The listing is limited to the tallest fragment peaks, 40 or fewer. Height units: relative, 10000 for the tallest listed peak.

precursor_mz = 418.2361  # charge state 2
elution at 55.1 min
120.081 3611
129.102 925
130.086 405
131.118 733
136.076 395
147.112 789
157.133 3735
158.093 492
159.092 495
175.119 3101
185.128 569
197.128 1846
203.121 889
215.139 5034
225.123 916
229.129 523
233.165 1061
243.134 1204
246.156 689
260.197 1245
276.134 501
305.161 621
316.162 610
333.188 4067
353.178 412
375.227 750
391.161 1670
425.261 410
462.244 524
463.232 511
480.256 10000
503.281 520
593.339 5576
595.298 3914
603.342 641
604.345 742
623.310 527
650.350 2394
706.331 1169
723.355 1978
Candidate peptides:
1. ELIFSAR	highly likely, 85%
Chemical formula: C38H62N10O11
Explained intensity: 56%
Fragment matches: 120.081: immonium F; 158.093: y1-NH3+; 175.119: y1+; 215.139: a2+; 225.123: b2-H2O+; 229.129: y2-NH3+; 243.134: b2+; 246.156: y2+; 316.162: y3-NH3+; 333.188: y3+; 462.244: y4-H2O+; 463.232: y4-NH3+; 480.256: y4+; 503.281: b4+; 593.339: y5+

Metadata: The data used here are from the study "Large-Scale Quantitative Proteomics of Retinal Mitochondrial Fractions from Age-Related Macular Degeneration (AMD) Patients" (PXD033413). This sample is of Homo sapiens origin. Sample details: material: retinal pigment epithelium, organelle-enriched fraction; clinical group: early AMD (Minnesota Grading System stage 2). Digestion enzyme: trypsin. Measured on Orbitrap Fusion Lumos.